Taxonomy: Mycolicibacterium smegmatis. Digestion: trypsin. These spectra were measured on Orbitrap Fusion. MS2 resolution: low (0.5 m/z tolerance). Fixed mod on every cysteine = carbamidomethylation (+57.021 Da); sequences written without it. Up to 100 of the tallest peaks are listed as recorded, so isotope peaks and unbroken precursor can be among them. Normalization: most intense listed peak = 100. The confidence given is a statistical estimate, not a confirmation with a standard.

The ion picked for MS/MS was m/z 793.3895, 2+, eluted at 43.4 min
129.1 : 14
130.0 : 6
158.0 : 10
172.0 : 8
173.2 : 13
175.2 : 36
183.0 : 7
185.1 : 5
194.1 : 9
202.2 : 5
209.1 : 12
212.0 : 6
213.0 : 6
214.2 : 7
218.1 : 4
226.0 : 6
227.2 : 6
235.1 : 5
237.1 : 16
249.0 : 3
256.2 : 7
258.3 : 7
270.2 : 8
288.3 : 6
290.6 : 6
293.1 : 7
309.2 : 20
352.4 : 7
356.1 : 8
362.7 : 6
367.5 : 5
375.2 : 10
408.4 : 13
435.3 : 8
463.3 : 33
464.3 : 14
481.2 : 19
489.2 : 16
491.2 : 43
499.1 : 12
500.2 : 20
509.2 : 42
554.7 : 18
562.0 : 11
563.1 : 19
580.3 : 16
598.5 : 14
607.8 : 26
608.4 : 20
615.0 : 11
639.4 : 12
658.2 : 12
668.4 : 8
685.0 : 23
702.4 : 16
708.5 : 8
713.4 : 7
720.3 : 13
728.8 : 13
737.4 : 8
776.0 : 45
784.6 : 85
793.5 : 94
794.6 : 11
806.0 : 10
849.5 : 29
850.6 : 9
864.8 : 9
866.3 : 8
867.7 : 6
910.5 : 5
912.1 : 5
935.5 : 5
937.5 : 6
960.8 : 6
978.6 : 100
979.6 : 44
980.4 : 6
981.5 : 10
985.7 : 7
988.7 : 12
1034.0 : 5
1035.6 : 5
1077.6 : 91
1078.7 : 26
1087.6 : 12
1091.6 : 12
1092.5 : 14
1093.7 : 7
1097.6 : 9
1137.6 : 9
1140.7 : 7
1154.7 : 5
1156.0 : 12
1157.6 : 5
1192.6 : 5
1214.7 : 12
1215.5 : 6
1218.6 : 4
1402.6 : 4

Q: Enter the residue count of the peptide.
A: The peptide is 14 residues long.

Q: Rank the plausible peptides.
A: EAGNHVEFNVNSLR
Probability correct: 99%
Other contenders: n/a

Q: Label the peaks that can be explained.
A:
175.2 y1
288.3 y2
375.2 y3
702.4 y6
849.5 y7
978.6 y8
1077.6 y9
1214.7 y10
607.8 y10^2+
509.2 b5
737.4 b7
1097.6 b10
270.2 y2-H2O
183.0 b2-H2O
491.2 b5-H2O
981.5 b9-NH3
173.2 a2
580.3 a6
784.6 prec-H2O^2+
850.6 y7 isotope
979.6 y8 isotope
1078.7 y9 isotope
1215.5 y10 isotope

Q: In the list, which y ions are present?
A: y1, y2, y3, y6, y7, y8, y9 and y10.

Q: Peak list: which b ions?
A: b5, b7 and b10.